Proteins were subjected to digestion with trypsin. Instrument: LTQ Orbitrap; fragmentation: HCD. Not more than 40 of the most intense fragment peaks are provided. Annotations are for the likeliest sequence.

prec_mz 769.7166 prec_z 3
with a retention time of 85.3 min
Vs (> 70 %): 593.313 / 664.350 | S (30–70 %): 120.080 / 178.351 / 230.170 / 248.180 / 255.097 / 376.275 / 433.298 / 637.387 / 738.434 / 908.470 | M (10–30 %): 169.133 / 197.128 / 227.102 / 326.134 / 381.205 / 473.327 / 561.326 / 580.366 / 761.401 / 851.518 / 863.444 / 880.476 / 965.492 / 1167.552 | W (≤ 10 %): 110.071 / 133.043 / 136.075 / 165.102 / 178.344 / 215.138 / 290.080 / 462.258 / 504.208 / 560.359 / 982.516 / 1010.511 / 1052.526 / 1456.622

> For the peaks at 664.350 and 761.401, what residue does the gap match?
The step is 97.051; proline (P) has residue mass 97.053 and matches it.

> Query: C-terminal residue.
K (lysine).

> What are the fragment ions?
376.275: y1+ +K(tmt), 433.298: y2+ +G, 580.366: y3+ +F, 637.387: y4+ +G, 738.434: y5+ +T, 851.518: y6+ +I, 593.313: b3+ +(tmt)-FTD, 664.350: b4+ +A, 761.401: b5+ +P, 908.470: b6+ +F, 965.492: b7+ +G, 1052.526: b8+ +S, 1167.552: b9+ +D, 1456.622: b11+ +C(cam)E, 880.476: a6+, 197.128: int(IT-H2O), 215.138: int(IT), 290.080: int(C(cam)E), 504.208: int(PFGSD), 120.080: imm. F, 133.043: imm. C(cam), 230.170: intact tag

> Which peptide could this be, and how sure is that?
#1 (tmt)-FTDAPFGSDC(cam)EITGFGK(tmt), probability 0.99

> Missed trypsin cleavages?
No missed sites.

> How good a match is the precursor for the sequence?
We calculate m/z 769.7171, so the error is -0.7 ppm.

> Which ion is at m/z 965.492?
m/z 965.492 is labelled b7+, which refers to the first 7 residues (FTDAPFG), charge 1+.

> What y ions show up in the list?
y1, y2, y3, y4, y5 and y6.